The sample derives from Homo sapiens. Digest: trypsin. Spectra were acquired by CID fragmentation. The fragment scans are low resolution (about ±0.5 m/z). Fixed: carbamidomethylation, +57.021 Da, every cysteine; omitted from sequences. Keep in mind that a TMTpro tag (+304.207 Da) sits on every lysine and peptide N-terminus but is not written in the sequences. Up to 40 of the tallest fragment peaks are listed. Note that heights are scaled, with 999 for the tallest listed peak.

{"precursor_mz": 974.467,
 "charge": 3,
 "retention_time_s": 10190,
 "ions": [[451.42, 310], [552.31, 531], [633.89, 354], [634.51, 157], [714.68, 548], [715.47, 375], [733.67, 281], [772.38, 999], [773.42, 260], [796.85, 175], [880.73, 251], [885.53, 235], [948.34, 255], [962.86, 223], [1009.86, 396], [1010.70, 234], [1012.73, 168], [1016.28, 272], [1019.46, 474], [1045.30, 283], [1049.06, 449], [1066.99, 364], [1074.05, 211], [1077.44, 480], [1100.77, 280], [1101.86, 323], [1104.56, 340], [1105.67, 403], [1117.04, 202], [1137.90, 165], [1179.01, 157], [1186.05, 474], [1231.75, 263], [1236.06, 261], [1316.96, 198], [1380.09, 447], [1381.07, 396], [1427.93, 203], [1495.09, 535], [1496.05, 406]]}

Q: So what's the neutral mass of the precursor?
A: It is 2920.379 Da, since (m/z − 1.00728) × 3 gives that value.

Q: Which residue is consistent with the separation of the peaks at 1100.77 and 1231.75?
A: Measured gap 130.98 versus residue mass 131.04: a match to methionine (M).

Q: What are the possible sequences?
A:
  LSEVFEQEIDPVMQSLGYCCGR (very strong, 99%)

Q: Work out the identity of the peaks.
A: 552.31 is y4+, 634.51 is b3+, 714.68 is y12++, 733.67 is b4+, 796.85 is b11++, 880.73 is b5+, 885.53 is y7+, 948.34 is y16-H2O++, 1009.86 is b6+, 1010.70 is b6+ isotope, 1012.73 is y17-H2O++, 1019.46 is b15++, 1066.99 is b16-H2O++, 1100.77 is y9+, 1104.56 is b17++, 1137.90 is b7+, 1186.05 is b18++, 1231.75 is y10+, 1380.09 is b9+, 1381.07 is b9+ isotope, 1427.93 is y12+, 1495.09 is b10+, 1496.05 is b10+ isotope

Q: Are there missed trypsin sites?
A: The peptide contains none.

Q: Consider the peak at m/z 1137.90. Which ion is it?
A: The peak at m/z 1137.90 is b7+: the first 7 residues (LSEVFEQ), charge 1+.